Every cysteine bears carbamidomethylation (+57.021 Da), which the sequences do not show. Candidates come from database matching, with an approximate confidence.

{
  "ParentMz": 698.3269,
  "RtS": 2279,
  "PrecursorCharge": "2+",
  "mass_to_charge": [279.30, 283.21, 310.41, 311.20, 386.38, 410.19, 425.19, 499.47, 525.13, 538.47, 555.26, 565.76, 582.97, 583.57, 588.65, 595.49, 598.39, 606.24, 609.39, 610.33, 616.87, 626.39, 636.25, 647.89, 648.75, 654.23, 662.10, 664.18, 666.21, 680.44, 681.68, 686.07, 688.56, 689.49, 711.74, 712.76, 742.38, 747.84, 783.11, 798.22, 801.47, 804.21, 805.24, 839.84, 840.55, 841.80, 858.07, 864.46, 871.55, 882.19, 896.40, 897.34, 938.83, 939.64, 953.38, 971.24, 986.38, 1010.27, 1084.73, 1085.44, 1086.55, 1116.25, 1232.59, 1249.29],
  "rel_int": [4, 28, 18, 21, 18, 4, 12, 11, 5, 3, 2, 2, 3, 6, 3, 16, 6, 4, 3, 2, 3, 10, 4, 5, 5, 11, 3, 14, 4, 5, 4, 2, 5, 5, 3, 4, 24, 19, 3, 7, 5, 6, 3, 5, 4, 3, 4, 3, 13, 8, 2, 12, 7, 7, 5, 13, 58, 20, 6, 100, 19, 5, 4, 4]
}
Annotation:
283.21: a2
310.41: y2
311.20: b2
410.19: b3
425.19: y3
525.13: b4
538.47: y4
595.49: y5
626.39: a5
636.25: b5-H2O
654.23: b5
742.38: y6
801.47: b6
871.55: y7
953.38: b8-H2O
971.24: b8
986.38: y8
1085.44: y9
1232.59: y10
Best match: YFVDEFGLDYK (0.99)
Mods: none
Precursor mass error: -0.1 ppm
Matched intensity: 56%
Cleavages seen: 9 of 10
Protein match: High-affinity zinc uptake system binding-protein ZnuA (znuA, A0A1F2PJB6)
Protein's organism: Acetobacterium wieringae
Measured neutral mass: 1394.639 Da
Order not fixed by the main ion series: Y10-K11

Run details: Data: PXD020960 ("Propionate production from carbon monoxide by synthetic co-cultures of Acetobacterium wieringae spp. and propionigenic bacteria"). The study's record names Acetobacterium wieringae and Anaerotignum neopropionicum DSM 3847. The sample: strain: Acetobacterium wieringae strain JM + Anaerotignum neopropionicum DSM 3847; material: cell pellet; treatment: carbon monoxide with 20 mM acetate; medium: basal medium with 1 mM formate, 0.1 g/L yeast extract, 20 mM acetate, CO/N2/CO2 (50:30:20) headspace; time: day 4; extract: SDS lysate, in-gel trypsin digest; fraction: gel slice 2. The enzyme used for digestion was trypsin. These are CID spectra acquired on LTQ Orbitrap. The fragment scans are low resolution (about ±0.5 m/z).